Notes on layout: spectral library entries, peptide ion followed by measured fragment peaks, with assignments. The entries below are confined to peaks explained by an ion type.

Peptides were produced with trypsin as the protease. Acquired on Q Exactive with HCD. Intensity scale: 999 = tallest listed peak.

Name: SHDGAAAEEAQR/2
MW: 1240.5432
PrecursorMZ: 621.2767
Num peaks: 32
110.0711 82 Imm-H
175.1181 172 y1+
197.1023 137 a2+
207.0864 40 b2-H2O+
214.1176 23 int(AAA)
225.0970 999 b2+
253.0914 43 int(HD)
303.1759 16 y2+
322.1127 85 b3-H2O+
340.1232 273 b3+
374.2116 71 y3+
397.1444 63 b4+
440.1856 59 a5+
450.1699 26 b5-H2O+
468.1806 161 b5+
503.2542 80 y4+
511.2238 17 a6+
521.2079 22 b6-H2O+
539.2174 105 b6+
568.7542 33 y11-H2O++
577.7596 280 y11++
610.2540 45 b7+
612.2699 117 parent-H2O++
632.2953 86 y5+
703.3320 181 y6+
739.2931 29 b8+
774.3691 282 y7+
845.4051 87 y8+
868.3354 26 b9+
902.4269 427 y9+
999.4456 22 y10-H2O+
1017.4531 792 y10+
Est. probability: 99%

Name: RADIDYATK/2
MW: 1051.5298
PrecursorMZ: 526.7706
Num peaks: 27
74.0605 326 Imm-T
84.0811 503 Imm-K-NH3
86.0967 418 Imm-L/I
101.1072 71 Imm-K
112.0869 120 Imm-R-NH3
129.1018 787 y1-H2O+
130.0858 379 y1-NH3+
136.0752 364 Imm-Y
147.1121 769 y1+
159.0755 90 int(AD-CO)
187.0704 78 int(AD)
230.1490 215 y2-H2O+
235.1073 73 int(YA)
248.1593 692 y2+
319.1952 128 y3+
343.1698 170 b3+
453.7190 99 b8++
482.2592 416 y4+
517.7615 373 parent-H2O++
571.2805 999 b5+
710.3641 88 y6+
734.3428 409 b6+
777.3853 185 a7+
805.3794 690 b7+
878.4283 98 y8-H2O+
888.4216 104 b8-H2O+
906.4245 304 b8+
Est. probability: 99%

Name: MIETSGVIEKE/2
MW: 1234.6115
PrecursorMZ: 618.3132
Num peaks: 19
86.0967 294 Imm-L/I
102.0550 65 Imm-E
104.0528 149 Imm-M
217.1358 999 a2+
243.1336 45 int(IE)
245.1311 270 b2+
276.1541 102 y2+
374.1724 77 b3+
387.1857 53 y3-H2O+
405.1968 73 y3+
518.2816 87 y4+
609.3115 64 parent-H2O++
674.3715 57 y6+
761.4000 109 y7+
844.4308 32 y8-H2O+
862.4494 169 y8+
973.4763 95 y9-H2O+
991.4880 424 y9+
1104.5688 65 y10+
Est. probability: 99%